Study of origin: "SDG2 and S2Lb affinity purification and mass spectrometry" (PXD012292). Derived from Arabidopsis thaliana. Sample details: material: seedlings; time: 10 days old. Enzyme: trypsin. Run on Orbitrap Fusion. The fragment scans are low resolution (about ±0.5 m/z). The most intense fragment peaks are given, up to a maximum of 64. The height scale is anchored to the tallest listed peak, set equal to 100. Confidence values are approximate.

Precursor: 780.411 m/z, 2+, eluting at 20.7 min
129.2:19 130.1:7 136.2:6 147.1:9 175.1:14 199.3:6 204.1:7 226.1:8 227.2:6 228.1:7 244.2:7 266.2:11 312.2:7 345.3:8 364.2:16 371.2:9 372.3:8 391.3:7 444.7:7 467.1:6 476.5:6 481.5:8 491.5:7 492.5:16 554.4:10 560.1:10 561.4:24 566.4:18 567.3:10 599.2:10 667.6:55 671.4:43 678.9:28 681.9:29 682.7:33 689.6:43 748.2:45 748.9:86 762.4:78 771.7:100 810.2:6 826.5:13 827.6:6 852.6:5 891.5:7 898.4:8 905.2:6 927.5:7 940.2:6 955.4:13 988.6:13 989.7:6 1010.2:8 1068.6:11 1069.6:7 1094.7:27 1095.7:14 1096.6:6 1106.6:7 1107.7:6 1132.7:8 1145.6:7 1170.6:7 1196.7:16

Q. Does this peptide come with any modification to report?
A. Yes, the peptide carries oxidation on M10.

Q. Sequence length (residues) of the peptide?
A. Its length is 13 residues.

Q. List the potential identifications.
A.
1. LLHQLEGHNM[+15.9949]PVR (98%)

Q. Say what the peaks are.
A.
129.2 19 ?
130.1 7 ?
136.2 6 ?
147.1 9 ?
175.1 14 y1
199.3 6 a2
204.1 7 ?
226.1 8 ?
227.2 6 ?
228.1 7 ?
244.2 7 ?
266.2 11 ?
312.2 7 ?
345.3 8 ?
364.2 16 b3
371.2 9 y3
372.3 8 ?
391.3 7 ?
444.7 7 ?
467.1 6 ?
476.5 6 ?
481.5 8 ?
491.5 7 ?
492.5 16 b4
554.4 10 ?
560.1 10 ?
561.4 24 ?
566.4 18 ?
567.3 10 ?
599.2 10 y10²⁺
667.6 55 y11²⁺
671.4 43 ?
678.9 28 ?
681.9 29 ?
682.7 33 ?
689.6 43 ?
748.2 45 ?
748.9 86 ?
762.4 78 ?
771.7 100 precursor-H2O²⁺
810.2 6 ?
826.5 13 y7
827.6 6 y7 M+1
852.6 5 ?
891.5 7 ?
898.4 8 ?
905.2 6 ?
927.5 7 ?
940.2 6 ?
955.4 13 y8
988.6 13 ?
989.7 6 ?
1010.2 8 ?
1068.6 11 y9
1069.6 7 y9 M+1
1094.7 27 ?
1095.7 14 ?
1096.6 6 ?
1106.6 7 ?
1107.7 6 ?
1132.7 8 ?
1145.6 7 ?
1170.6 7 ?
1196.7 16 y10